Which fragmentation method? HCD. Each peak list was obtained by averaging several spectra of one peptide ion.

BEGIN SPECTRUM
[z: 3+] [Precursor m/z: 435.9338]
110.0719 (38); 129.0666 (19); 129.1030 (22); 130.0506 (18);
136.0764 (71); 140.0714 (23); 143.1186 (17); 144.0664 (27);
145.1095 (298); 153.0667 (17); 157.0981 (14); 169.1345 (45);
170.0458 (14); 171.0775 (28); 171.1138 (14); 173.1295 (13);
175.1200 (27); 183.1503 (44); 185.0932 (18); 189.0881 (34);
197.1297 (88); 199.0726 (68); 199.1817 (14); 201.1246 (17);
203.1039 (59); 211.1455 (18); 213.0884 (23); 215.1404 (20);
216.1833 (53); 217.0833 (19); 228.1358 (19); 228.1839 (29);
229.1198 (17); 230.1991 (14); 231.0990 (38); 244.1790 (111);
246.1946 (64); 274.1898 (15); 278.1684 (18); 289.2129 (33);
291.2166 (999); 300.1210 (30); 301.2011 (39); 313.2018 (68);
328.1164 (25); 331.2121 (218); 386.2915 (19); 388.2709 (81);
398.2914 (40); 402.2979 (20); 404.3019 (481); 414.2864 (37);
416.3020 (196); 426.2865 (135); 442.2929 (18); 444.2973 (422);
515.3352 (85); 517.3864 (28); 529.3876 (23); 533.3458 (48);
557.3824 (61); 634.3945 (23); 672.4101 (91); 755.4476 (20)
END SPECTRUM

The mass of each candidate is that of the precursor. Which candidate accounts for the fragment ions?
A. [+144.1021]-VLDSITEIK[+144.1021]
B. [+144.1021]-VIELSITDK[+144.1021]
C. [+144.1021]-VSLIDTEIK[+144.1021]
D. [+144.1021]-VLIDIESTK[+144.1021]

C
Matched fragment ions of the b and y series: 6 for A, 2 for B, 9 for C and 2 for D.

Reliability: high, 99%
Explained peaks:
whole tag	145.1095
SL-CO internal	173.1295
DT-CO internal	189.0881
DT-H2O internal	199.0726
SL internal	201.1246
TE-CO internal	203.1039
TE-H2O internal	213.0884
a1	216.1833
DT internal	217.0833
ID internal	229.1198
TE internal	231.0990
b1	244.1790
y1-NH3	274.1898
y1	291.2166
b2-H2O	313.2018
b2	331.2121
y2-H2O	386.2915
y2	404.3019
a3	416.3020
b3-H2O	426.2865
b3	444.2973
y3-H2O	515.3352
a4	529.3876
y3	533.3458
b4	557.3824
y4	634.3945
b5	672.4101
b6-H2O	755.4476